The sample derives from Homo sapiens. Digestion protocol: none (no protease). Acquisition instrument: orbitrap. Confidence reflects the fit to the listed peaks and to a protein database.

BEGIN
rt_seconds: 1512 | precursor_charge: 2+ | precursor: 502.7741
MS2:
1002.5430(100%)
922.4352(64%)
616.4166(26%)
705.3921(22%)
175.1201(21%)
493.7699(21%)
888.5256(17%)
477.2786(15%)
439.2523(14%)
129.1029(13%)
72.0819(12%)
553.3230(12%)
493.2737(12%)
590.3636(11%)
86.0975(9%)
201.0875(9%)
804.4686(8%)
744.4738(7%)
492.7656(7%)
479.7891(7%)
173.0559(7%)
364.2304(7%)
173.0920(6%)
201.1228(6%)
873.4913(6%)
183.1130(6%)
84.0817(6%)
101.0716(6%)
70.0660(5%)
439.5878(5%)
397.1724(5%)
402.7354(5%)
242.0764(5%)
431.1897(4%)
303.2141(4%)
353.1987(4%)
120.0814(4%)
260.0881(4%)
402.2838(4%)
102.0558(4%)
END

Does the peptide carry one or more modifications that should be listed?
The answer is no.

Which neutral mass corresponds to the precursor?
1003.534 Da, from (m/z − 1.00728) × 2.

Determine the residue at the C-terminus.
Arginine [R].

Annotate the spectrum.
175.1201 is y1, 303.2141 is y2, 477.2786 is y4, 590.3636 is y5, 705.3921 is y6, 353.1987 is y6^2, 804.4686 is y7, 402.7354 is y7^2, 201.0875 is b2, 397.1724 is b4-18, 102.0558 is a1, 173.0920 is a2, 493.7699 is prec-18^2, 72.0819 is immonium V, 84.0817 is immonium K-17, 86.0975 is immonium L/I

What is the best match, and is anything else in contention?
EAVDISSKR [confident, 99%]
Probable co-eluting peptide: DGSQLTVKR/2 at m/z 502.28, with 173.0559 is b2, 260.0881 is b3, 402.2838 is y3, 616.4166 is y5, 744.4738 is y6, 888.5256 is y8